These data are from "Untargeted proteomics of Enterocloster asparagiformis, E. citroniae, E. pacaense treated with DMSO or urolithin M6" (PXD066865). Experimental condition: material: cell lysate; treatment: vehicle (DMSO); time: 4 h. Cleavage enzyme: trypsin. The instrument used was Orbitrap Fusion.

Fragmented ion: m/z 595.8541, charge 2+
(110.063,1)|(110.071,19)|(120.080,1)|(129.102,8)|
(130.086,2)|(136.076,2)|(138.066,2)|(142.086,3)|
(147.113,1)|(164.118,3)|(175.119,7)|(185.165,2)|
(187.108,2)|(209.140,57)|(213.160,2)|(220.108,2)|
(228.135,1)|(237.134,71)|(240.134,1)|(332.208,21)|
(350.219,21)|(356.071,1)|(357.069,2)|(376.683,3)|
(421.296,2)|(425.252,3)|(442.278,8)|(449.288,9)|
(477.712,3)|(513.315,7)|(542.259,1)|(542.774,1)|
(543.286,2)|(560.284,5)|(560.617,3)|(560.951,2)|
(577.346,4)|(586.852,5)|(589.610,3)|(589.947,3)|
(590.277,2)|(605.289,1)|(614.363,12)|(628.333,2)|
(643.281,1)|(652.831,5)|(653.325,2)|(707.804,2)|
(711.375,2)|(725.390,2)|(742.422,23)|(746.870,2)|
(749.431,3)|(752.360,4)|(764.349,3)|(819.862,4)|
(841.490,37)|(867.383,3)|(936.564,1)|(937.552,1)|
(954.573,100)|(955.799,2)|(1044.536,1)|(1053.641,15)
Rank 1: HVIVQTAPAVR 99%
Chemical formula: C53H91N17O14; Error: +0.4 ppm; Bond coverage: 8 of 10; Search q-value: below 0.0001; Measured neutral mass: 1189.694 Da
Peaks accounted for: 954.57 [y9]; 237.13 [b2]; 209.14 [a2]; 841.49 [y8]; 742.42 [y7]; 332.21 [b3-18]; 350.22 [b3]; 110.07 [Imm-H]; 1053.64 [y10]; 614.36 [y6]; 449.29 [b4]; 442.28 [y4]; 513.32 [y5]; 175.12 [y1]; 586.85 [p-18^2+]; 577.35 [b5]; 425.25 [y4-17]; 749.43 [b7]; 725.39 [y7-17]; 421.30 [a4]; 185.17 [internal-VI-28]; 213.16 [internal-VI]; 936.56 [y9-18]; 937.55 [y9-17]; 240.13 [internal-APA]; 228.14 [internal-VQ]